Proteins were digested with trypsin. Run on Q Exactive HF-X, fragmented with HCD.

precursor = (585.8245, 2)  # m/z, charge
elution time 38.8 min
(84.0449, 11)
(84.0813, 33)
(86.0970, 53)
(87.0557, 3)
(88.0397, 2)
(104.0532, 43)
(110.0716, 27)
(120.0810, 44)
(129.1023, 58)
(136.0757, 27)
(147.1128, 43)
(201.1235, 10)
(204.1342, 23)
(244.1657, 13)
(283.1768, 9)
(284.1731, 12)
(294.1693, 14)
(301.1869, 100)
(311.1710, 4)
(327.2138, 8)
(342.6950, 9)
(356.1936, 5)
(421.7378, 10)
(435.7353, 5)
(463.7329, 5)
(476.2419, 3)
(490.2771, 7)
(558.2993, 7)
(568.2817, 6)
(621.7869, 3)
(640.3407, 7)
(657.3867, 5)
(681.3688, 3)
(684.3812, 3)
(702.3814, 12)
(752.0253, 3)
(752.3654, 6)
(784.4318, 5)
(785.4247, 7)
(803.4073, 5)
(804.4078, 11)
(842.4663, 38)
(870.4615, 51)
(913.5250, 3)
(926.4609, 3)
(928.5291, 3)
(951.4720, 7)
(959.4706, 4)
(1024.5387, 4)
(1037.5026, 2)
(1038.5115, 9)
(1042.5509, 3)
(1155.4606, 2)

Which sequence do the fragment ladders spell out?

The precursor appears at m/z 585.8245 with charge 2+; its neutral mass is 1169.634 Da.

y series, read from the C-terminus, beginning at water plus a proton (19.018):
y1 147.1128: +128.0950 = K
y2 204.1342: +57.0214 = G
y3 301.1869: +97.0527 = P
y(n) 681.3688: +380.1819 = residues not identified by this step
Remainder from the last y ion to MH+: 489.27 = residues not identified by this step

In the b series, reading runs from the N-terminus and begins at a proton (1.007):
b(n) 327.2138: +326.2065 = residues not identified by this step
b(n) 490.2771: +163.0633 = Y
b(n) 684.3812: +194.1041 = tentatively P + P
b(n) 870.4615: +186.0803 = W
b(n) 1024.5387: +154.0772 = possibly G + P
Step from the final b ion to the whole peptide (MH+ - H2O): 128.09 = K

Partial sequence: <gap 326.2065>Y<gap 194.1041>WPGK.

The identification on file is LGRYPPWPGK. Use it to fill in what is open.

Gap 326.2065 -> LGR (326.207)
Gap 194.1041 -> PP (194.106)
Its calculated mass is 1169.635 Da, and the precursor gives 1169.634.

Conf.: confident
Ion assignments: y3 at 301.1869, y1-H2O at 129.1023, Imm-L/I at 86.0970, b7 at 870.4615, y1 at 147.1128, a7 at 842.4663, Imm-K-NH3 at 84.0813, Imm-Y at 136.0757, y2 at 204.1342, b5 2+ at 294.1693, y3-H2O at 283.1768, b6 2+ at 342.6950, b3 at 327.2138, b4 at 490.2771, b7 2+ at 435.7353, b9 at 1024.5387, y6 at 681.3688, b6 at 684.3812